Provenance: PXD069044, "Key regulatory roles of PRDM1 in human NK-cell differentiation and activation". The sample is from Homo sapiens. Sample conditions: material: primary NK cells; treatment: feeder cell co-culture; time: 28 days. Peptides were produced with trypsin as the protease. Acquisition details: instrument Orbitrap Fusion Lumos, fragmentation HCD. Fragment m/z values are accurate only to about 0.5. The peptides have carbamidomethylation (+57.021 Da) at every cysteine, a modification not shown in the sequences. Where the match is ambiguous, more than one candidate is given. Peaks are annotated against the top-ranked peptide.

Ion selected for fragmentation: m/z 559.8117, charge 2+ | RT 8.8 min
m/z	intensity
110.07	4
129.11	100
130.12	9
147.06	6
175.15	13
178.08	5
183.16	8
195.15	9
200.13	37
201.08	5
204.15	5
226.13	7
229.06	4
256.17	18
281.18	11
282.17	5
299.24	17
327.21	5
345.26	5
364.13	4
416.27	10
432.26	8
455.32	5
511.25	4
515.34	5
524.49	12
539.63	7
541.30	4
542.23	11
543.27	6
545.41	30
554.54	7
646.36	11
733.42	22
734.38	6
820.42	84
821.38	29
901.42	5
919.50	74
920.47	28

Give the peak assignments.
175.15 y1; 183.16 b2-NH3; 200.13 b2; 229.06 y2-NH3; 281.18 b3-H2O; 299.24 b3; 327.21 y3-H2O; 345.26 y3; 416.27 y4; 455.32 b5-H2O; 515.34 y10-H2O++; 524.49 y10++; 545.41 y5; 646.36 y6; 733.42 y7; 734.38 y7 isotope; 820.42 y8; 821.38 y8 isotope; 901.42 y9-H2O; 919.50 y9; 920.47 y9 isotope

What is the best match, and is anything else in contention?
AKVSSTEAVAR (99%)

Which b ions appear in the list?
b2 and b3.

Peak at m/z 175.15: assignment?
The signal at m/z 175.15 corresponds to y1, namely the last residue (R), charge 1+.

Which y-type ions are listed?
y1, y3, y4, y5, y6, y7, y8, y9 and y10.

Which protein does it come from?
Perforin-1 (PRF1, P14222), residues 109 to 119.